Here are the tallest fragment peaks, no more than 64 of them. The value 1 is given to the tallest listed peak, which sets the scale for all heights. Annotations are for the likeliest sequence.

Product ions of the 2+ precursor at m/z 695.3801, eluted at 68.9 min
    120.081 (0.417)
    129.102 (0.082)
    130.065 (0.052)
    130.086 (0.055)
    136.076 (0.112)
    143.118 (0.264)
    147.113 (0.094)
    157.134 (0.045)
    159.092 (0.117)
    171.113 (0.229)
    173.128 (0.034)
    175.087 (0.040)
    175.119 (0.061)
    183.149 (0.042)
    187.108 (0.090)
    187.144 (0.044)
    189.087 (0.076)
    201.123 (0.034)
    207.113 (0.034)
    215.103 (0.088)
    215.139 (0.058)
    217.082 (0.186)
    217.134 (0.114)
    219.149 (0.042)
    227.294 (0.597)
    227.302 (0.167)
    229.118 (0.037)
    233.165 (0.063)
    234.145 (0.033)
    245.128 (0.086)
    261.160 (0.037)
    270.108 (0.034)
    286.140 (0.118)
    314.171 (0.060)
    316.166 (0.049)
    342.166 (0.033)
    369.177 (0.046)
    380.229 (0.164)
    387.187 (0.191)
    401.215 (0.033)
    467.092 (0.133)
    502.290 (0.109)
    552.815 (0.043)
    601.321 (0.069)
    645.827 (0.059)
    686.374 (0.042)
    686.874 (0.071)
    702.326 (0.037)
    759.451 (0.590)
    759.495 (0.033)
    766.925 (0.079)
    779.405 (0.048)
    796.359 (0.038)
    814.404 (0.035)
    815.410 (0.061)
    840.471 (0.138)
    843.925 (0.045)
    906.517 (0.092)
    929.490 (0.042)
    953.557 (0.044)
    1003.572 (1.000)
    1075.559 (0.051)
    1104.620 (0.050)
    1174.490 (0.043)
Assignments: 175.119 = y1 +R | 759.451 = y7 | 380.229 = y7^2 | 906.517 = y8 +F | 1003.572 = y9 +P | 502.290 = y9^2 | 1104.620 = y10 +T | 552.815 = y10^2 | 171.113 = b2 +AV | 286.140 = b3 +D | 387.187 = b4 +T | 601.321 = y11-H2O^2 | 369.177 = b4-H2O | 143.118 = a2 | 686.374 = precursor-H2O^2 | 187.108 = int(VD-CO) | 189.087 = int(DT-CO) | 215.103 = int(VD) | 217.082 = int(DT) | 217.134 = int(PF-CO) | 233.165 = int(IF-CO) | 245.128 = int(PF) | 261.160 = int(IF) | 316.166 = int(FPA) | 120.081 = imm. F
Top hit: AVDTPFPAGIFVR - 99%
PTMs: none; Elemental formula: C66H100N16O17; Calculated mass: 1388.7452 Da; Mass error: +0.3 ppm; Explained intensity: 60%; Bonds covered: 6 of 12; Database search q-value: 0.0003; Organism: Homo sapiens; Neutral mass: 1388.746 Da; Specificity: one end was not made by the enzyme; Residues whose order the peaks leave open: A1-V2, P7-V12

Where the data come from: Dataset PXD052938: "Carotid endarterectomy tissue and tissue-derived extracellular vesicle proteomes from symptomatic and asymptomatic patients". Taxon: Homo sapiens. Protease for the digest: trypsin. Tandem mass spectra were obtained on Orbitrap Exploris 480 by means of HCD fragmentation.